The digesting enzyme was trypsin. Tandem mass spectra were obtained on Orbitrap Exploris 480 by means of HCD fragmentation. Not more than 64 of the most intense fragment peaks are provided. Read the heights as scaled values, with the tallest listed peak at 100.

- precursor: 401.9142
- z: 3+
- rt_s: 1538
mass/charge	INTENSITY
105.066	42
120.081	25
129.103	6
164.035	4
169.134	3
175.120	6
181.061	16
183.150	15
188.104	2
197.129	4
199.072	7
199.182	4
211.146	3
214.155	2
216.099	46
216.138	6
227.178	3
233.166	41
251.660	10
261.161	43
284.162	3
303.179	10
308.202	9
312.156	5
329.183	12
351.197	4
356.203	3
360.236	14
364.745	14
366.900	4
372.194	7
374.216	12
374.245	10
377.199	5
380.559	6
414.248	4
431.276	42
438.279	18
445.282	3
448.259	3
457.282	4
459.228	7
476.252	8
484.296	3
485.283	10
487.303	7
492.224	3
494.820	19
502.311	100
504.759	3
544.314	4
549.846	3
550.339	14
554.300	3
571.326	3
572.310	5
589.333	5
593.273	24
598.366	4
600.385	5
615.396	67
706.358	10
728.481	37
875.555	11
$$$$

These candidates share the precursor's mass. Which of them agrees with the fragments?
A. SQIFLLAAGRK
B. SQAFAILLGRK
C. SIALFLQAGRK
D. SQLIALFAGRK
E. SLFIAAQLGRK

Choice A (SQIFLLAAGRK). b and y ions matched in the spectrum: 16 for A, 3 for B, 4 for C, 8 for D and 2 for E.

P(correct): 99%
Fragment ions:
120.081: imm(F)
129.103: y1-H2O
188.104: a2
199.072: b2-NH3
199.182: internal LL-CO
216.099: b2
216.138: y4^2+
227.178: internal LL
233.166: internal IF-CO
251.660: y5^2+
261.161: internal IF
308.202: y6^2+
312.156: b3-NH3
329.183: b3
356.203: internal AAGR
360.236: y3
364.745: y7^2+
374.245: internal IFL
414.248: y4-NH3
431.276: y4
438.279: y8^2+
445.282: internal FLLA
448.259: a4
459.228: b4-NH3
476.252: b4
485.283: y5-NH3
494.820: y9^2+
502.311: y5
550.339: y10-NH3^2+
571.326: b5-H2O
572.310: b5-NH3
589.333: b5
598.366: y6-NH3
615.396: y6
728.481: y7
875.555: y8